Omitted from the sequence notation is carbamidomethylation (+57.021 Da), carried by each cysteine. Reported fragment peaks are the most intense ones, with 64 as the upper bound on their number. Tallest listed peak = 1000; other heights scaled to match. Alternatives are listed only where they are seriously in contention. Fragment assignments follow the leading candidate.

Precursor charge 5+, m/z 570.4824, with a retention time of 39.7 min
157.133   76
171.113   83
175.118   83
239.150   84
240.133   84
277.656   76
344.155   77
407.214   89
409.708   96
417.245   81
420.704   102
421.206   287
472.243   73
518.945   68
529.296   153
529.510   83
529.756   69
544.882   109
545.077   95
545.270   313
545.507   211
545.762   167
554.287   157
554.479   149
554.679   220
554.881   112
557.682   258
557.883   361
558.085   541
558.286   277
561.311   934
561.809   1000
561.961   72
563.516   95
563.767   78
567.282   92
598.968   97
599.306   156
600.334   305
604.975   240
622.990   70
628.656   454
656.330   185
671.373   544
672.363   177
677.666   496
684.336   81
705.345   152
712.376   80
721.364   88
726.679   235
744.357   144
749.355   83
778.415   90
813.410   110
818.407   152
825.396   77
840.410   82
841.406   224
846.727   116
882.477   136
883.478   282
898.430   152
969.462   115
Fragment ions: 175.118: y1 | 417.245: y3 | 277.656: y4++ | 712.376: y6 | 813.410: y7 | 407.214: y7++ | 721.364: y12++ | 518.945: y13+++ | 561.961: y14+++ | 604.975: y15+++ | 628.656: y16+++ | 677.666: y17+++ | 726.679: y18+++ | 529.296: b5 | 600.334: b6 | 671.373: b7 | 818.407: b8 | 409.708: b8++ | 557.682: precursor-CH4SO^5 | 557.883: precursor-CH4SO^5 isotope | 558.085: precursor-CH4SO^5 2nd isotope | 558.286: precursor-CH4SO^5 3rd isotope
Suggested sequence: KAITDAAM(ox)M(ox)AEELKKEQDTSAHLER
Estimated probability: 0.99
Other possibilities: none in contention
Formula: C117H198N34O44S2
Bond coverage: 14 of 24
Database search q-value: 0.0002
Measured neutral mass: 2847.376 Da

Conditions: Sample organism: Mus musculus. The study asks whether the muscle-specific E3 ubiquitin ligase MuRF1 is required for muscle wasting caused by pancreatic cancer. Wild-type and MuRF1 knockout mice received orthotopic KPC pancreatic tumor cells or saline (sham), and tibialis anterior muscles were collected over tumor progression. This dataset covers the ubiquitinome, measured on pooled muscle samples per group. The sample: material: tibialis anterior muscle (pooled); extract: diGly (K-ε-GG) ubiquitin remnant peptide enrichment. The peptides come from proteins digested with trypsin. How were the spectra acquired? On Orbitrap Fusion Lumos, using HCD.